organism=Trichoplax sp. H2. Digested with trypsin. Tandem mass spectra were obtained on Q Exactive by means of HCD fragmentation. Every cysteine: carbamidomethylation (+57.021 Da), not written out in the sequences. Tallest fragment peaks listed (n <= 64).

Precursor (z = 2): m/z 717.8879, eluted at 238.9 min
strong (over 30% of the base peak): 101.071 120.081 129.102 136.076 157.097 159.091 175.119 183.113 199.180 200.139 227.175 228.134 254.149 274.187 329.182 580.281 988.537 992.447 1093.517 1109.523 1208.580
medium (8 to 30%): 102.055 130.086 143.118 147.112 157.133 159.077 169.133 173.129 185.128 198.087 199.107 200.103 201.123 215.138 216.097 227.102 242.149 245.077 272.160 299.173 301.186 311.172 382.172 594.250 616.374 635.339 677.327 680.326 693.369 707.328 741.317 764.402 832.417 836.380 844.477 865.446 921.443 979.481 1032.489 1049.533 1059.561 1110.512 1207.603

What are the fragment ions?
ion	m/z
y1	175.119
y5	580.281
y6	693.369
y7	764.402
y8	865.446
y10	1109.523
y11	1208.580
b2	227.175
a2	199.180
internal ALG	242.149
imm E	102.055
imm F	120.081

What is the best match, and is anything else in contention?
1. LLVDETALGNFSR [fairly high, 90%]

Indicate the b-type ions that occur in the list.
b2.